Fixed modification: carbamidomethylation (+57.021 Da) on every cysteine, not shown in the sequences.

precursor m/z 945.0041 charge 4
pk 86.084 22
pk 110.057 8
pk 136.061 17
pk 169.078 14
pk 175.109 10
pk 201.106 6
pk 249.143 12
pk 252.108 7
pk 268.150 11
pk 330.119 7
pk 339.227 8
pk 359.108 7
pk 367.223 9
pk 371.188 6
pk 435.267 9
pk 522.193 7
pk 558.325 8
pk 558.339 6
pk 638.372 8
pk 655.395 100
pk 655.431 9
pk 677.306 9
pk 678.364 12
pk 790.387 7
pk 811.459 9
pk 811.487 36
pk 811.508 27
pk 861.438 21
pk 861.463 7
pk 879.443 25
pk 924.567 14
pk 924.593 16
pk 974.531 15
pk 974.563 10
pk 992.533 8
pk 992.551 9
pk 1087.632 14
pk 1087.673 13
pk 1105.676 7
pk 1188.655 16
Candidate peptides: {"AILHNENSILTVSTYLDGQYGADDVYIGVPAVVNR": "90%"}
Modified residues: none | Elemental formula: C168H262N44O55 | Calculated mass: 3775.9057 Da | Matched intensity: 50% | Bonds covered: 9 of 34 | Protein's organism: Bacillus subtilis | Order not shown by the fragments: A1-H4, N5-E6, N7-S8, L10-V25, G28-V29, A31-R35
Matched peaks: 558.339 = y5, 655.395 = y6, 811.487 = y8, 924.567 = y9, 1087.632 = y10, 435.267 = b4, 678.364 = b6, 879.443 = b8, 992.533 = b9, 638.372 = y6-NH3, 861.438 = b8-H2O, 974.531 = b9-H2O, 1188.655 = b11-H2O

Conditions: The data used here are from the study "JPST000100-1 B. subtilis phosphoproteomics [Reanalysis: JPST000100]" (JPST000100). Species of origin: Bacillus subtilis. Experimental condition: extract: phosphopeptide enrichment. The digesting enzyme was trypsin. The data come from TripleTOF 5600.